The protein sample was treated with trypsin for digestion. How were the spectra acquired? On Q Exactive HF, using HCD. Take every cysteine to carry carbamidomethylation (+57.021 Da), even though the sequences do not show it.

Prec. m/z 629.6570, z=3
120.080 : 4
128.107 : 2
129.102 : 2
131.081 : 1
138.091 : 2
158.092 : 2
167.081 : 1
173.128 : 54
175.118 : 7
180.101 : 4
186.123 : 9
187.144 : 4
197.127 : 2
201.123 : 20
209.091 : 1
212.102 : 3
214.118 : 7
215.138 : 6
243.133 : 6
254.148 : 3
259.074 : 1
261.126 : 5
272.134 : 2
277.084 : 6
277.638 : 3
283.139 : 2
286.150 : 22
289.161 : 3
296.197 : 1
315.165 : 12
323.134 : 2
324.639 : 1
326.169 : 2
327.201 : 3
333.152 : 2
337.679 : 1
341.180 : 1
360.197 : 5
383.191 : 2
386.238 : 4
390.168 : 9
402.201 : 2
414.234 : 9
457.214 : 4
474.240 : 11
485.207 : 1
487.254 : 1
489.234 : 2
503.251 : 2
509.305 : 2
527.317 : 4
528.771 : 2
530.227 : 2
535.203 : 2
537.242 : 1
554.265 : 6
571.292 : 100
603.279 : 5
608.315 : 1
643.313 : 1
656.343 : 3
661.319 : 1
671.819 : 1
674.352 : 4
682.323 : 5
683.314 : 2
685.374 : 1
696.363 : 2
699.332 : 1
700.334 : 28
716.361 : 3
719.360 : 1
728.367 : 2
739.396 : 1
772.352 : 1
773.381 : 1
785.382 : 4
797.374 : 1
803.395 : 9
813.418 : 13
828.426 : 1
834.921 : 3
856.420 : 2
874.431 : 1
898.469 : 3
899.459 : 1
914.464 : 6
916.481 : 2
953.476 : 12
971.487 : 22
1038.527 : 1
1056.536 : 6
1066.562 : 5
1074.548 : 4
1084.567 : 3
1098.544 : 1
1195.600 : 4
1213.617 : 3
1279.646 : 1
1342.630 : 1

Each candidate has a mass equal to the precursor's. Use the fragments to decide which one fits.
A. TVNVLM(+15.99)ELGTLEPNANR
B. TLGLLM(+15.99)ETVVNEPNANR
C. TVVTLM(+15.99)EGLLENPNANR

Option A. Series b and y, matched ions: 20 for A, 8 for B and 7 for C.

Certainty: 0.99
Labelled peaks: 175.12 (y1); 289.16 (y2); 360.20 (y3); 474.24 (y4); 571.29 (y5); 286.15 (y5^2+); 700.33 (y6); 813.42 (y7); 914.46 (y8); 971.49 (y9); 1084.57 (y10); 1213.62 (y11); 201.12 (b2); 315.17 (b3); 414.23 (b4); 527.32 (b5); 674.35 (b6); 803.40 (b7); 916.48 (b8); 1074.55 (b10); 158.09 (y1-17); 272.13 (y2-17); 457.21 (y4-17); 554.27 (y5-17); 277.64 (y5-17^2+); 682.32 (y6-18); 683.31 (y6-17); 953.48 (y9-18); 1066.56 (y10-18); 1195.60 (y11-18); 1342.63 (y12-18); 671.82 (y12-18^2+); 728.37 (y13-18^2+); 834.92 (y15-18^2+); 509.31 (b5-18); 656.34 (b6-18); 739.40 (b7-64); 785.38 (b7-18); 898.47 (b8-18); 899.46 (b8-17); 1056.54 (b10-18); 173.13 (a2); 386.24 (a4); 186.12 (int(VN-28)); 187.14 (int(TL-28)); 197.13 (int(TL-18)); 212.10 (int(PN)); 214.12 (int(VN)); 215.14 (int(TL)); 243.13 (int(EL)); 259.07 (int(M(+15.99)E-18)); 261.13 (int(LM(+15.99))); 277.08 (int(M(+15.99)E)); 283.14 (int(PNA)); 327.20 (int(NVL)); 390.17 (int(LM(+15.99)E)); 489.23 (int(VLM(+15.99)E)); 503.25 (int(LM(+15.99)EL))